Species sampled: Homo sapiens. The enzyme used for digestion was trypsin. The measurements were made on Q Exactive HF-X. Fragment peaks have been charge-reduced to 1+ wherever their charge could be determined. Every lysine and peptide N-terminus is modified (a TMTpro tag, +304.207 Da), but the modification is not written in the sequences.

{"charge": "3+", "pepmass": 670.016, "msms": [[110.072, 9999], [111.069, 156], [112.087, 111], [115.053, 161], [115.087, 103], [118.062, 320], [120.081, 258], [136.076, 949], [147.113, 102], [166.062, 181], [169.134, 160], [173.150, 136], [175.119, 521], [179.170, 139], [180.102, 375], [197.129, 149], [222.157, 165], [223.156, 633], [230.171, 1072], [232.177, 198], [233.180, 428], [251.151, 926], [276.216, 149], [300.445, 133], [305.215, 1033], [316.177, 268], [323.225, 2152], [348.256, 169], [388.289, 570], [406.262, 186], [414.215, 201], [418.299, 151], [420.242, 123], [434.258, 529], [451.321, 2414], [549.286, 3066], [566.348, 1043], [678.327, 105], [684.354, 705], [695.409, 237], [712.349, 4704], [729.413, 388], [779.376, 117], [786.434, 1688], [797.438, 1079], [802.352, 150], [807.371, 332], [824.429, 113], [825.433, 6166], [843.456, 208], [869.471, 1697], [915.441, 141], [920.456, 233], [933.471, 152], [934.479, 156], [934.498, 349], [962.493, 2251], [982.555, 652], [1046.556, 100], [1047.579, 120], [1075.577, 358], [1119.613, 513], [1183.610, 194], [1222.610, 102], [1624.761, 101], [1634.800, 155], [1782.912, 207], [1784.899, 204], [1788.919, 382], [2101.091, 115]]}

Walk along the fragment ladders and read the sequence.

Given a precursor m/z of 670.016 and a charge of 3+, the neutral mass equals 2007.026 Da.

Reading the y ions from the C-terminus, with water plus a proton (19.018) as the start:
y1 451.321: +432.303 = K(+304.21)
y2 566.348: +115.027 = D
y3 729.413: +163.065 = Y
y4 786.434: +57.021 = G
y5 933.471: +147.037 = M(+15.99)
y6 1046.556: +113.085 = L/I
y7 1183.610: +137.054 = H
Delta mass, final y ion to intact peptide (MH+): 824.42 = unidentified residues

Here is the b series, read from the N-terminus and starting from a proton (1.007):
b1 434.258: +433.251 = E with the terminal +304.21
b2 549.286: +115.028 = D
b3 712.349: +163.063 = Y
b4 825.433: +113.084 = L/I
b5 962.493: +137.060 = H
b6 1075.577: +113.084 = L/I
b7 1222.610: +147.033 = M(+15.99)

We match the spectrum to EDYIHLM(ox)GYDK, calculated mass 2007.027 Da. The masses do not tell L from I, so that choice is not read from the ladders.

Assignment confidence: 0.99
What each peak is: 110.07 imm. H, 825.43 b4, 712.35 b3, 549.29 b2, 451.32 y1, 962.49 b5, 869.47 y5-CH4SO, 786.43 y4, 797.44 a4, 566.35 y2, 305.22 whole tag, 136.08 imm. Y, 251.15 int. IH, 684.35 a3, 982.56 y6-CH4SO, 223.16 int. IH-CO, 434.26 b1, 1119.61 y7-CH4SO, 729.41 y3, 1075.58 b6, 934.50 a5, 414.22 int. YIH, 1183.61 y7, 406.26 a1, 934.48 y5 M+1, 933.47 y5, 1047.58 a6, 1222.61 b7, 1046.56 y6